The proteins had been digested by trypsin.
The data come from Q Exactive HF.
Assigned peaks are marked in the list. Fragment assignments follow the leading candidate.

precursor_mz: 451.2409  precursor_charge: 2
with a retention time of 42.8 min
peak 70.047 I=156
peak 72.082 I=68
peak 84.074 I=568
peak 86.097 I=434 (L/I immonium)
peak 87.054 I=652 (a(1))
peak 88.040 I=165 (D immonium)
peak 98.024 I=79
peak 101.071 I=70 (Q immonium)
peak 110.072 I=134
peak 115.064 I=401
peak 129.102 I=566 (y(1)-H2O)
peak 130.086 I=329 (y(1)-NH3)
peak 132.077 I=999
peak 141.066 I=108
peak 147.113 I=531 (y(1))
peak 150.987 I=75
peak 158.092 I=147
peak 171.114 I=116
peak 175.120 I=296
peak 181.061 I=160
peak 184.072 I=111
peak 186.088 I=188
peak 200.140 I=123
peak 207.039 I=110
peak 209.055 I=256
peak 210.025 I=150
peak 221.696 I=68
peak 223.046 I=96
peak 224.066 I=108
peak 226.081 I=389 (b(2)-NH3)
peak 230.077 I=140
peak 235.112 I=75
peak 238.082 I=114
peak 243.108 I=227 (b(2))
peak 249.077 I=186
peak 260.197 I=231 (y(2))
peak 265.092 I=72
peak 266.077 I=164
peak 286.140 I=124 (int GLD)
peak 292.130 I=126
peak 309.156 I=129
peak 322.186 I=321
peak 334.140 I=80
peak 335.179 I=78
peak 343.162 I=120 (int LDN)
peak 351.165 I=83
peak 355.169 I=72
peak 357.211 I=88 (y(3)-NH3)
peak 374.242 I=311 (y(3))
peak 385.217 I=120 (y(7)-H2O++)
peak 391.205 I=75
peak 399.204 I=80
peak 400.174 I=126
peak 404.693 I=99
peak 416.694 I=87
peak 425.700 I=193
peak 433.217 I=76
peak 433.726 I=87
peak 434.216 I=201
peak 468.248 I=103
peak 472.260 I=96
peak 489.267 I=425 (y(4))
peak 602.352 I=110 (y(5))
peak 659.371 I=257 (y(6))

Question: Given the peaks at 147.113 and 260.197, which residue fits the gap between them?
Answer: The peaks are 113.084 apart, matching leucine or isoleucine (L/I) with residue mass 113.084.

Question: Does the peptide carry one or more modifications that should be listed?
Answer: None to report.

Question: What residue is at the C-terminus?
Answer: K = lysine.

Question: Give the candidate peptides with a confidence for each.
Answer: NQGLDNLK
Confidence in the match: confident
Other candidates: nothing close

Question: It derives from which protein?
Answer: ABC transporter, substrate-binding protein (SPD_0150, A0A0H2ZR50, Streptococcus pneumoniae), residues 209 to 216.

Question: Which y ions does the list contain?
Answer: y1, y2, y3, y4, y5 and y6.

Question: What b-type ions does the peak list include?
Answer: b2.

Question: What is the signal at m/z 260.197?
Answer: The signal at m/z 260.197 is annotated y(2): the last 2 residues (LK), charge 1+.